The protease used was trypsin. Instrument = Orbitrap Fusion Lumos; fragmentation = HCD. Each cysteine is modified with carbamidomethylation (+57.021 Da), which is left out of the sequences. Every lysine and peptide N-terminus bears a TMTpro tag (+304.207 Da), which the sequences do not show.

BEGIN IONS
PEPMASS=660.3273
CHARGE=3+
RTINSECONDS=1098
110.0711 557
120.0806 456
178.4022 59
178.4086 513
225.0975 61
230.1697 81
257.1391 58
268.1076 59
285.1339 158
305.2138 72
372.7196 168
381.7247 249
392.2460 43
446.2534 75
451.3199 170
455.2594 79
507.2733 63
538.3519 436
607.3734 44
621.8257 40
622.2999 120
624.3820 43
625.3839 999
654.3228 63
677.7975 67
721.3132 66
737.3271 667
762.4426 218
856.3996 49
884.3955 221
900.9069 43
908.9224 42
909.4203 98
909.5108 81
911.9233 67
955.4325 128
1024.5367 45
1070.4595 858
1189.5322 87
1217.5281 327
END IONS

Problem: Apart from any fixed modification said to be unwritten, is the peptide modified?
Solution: Nope.

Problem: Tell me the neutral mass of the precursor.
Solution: From (m/z − 1.00728) × 3 we get 1977.960 Da.

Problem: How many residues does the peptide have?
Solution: Residues: 12.

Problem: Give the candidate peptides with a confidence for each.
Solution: {"SDDDFADFHSSK": "99%"}

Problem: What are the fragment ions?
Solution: 451.3199: y1; 538.3519: y2; 625.3839: y3; 762.4426: y4; 381.7247: y4 2+; 909.5108: y5; 455.2594: y5 2+; 1024.5367: y6; 621.8257: y8 2+; 392.2460: b1; 507.2733: b2; 622.2999: b3; 737.3271: b4; 884.3955: b5; 955.4325: b6; 1070.4595: b7; 1217.5281: b8; 677.7975: b9 2+; 721.3132: b10 2+; 607.3734: y3-H2O; 372.7196: y4-H2O 2+; 446.2534: y5-H2O 2+; 856.3996: a5; 1189.5322: a8; 654.3228: precursor-H2O 3+; 225.0975: int(HS); 257.1391: int(FH-CO); 285.1339: int(FH); 110.0711: imm. H; 120.0806: imm. F; 305.2138: whole tag